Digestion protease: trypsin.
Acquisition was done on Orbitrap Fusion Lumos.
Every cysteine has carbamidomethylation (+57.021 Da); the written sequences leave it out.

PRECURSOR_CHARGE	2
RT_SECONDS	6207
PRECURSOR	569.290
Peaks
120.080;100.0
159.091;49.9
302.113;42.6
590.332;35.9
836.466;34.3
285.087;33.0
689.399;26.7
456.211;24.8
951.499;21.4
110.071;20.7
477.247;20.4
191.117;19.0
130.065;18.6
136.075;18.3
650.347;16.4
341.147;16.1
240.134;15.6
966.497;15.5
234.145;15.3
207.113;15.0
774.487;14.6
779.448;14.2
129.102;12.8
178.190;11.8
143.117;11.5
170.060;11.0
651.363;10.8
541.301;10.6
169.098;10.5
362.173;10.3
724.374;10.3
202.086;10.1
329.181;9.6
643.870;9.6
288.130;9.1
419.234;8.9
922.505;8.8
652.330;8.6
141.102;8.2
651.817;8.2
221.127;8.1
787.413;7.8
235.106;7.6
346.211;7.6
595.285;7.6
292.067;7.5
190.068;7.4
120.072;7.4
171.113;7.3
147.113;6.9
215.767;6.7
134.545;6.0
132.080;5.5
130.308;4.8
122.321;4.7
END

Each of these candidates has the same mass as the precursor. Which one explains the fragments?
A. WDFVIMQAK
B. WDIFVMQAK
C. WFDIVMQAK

A - WDFVIMQAK.

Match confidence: 99%
What each peak is: 120.08 immonium F | 159.09 immonium W | 302.11 b2+ | 590.33 y5+ | 836.47 y7+ | 689.40 y6+ | 951.50 y8+ | 477.25 y4+ | 129.10 y1-H2O+ | 362.17 internal-DFV | 329.18 y3-NH3+ | 346.21 y3+ | 147.11 y1+